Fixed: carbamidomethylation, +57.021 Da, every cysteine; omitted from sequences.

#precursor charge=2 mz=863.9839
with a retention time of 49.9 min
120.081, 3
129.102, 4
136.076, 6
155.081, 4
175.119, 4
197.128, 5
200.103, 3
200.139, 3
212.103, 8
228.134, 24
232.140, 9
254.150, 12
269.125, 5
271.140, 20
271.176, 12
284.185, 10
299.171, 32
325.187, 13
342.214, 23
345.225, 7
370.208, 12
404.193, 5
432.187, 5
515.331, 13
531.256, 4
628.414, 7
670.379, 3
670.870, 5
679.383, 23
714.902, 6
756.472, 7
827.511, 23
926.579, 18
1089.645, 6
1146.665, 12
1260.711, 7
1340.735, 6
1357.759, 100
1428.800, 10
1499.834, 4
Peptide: AGVAAPNGYVAQLGIIGR (confidence 99%)
Modifications: none
Formula: C77H127N23O22
Protein match: Lipoprotein (MXAN_4747, Q1D364)
Protein's organism: Myxococcus xanthus
Order not shown by the fragments: A1-V3, G14-I15
Marked peaks: y1 at 175.119, y2 at 232.140, y3 at 345.225, y5 at 515.331, y6 at 628.414, y7 at 756.472, y8 at 827.511, y9 at 926.579, y10 at 1089.645, y11 at 1146.665, y12 at 1260.711, y13 at 1357.759, y13^2 at 679.383, y14 at 1428.800, y14^2 at 714.902, y15 at 1499.834, b3 at 228.134, b4 at 299.171, b5 at 370.208, y13-17 at 1340.735, y13-17^2 at 670.870, a3 at 200.139, a4 at 271.176, a5 at 342.214, internal AQ at 200.103, internal PN at 212.103, internal PNG at 269.125, internal PNGY at 432.187, internal PNGYV at 531.256, immonium Y at 136.076

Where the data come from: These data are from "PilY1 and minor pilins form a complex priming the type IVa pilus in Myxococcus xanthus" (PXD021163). Species: Myxococcus xanthus DK 1622. Conditions of this sample: strain: DK1622 derivative. Proteins were digested with trypsin. Measured on Q Exactive.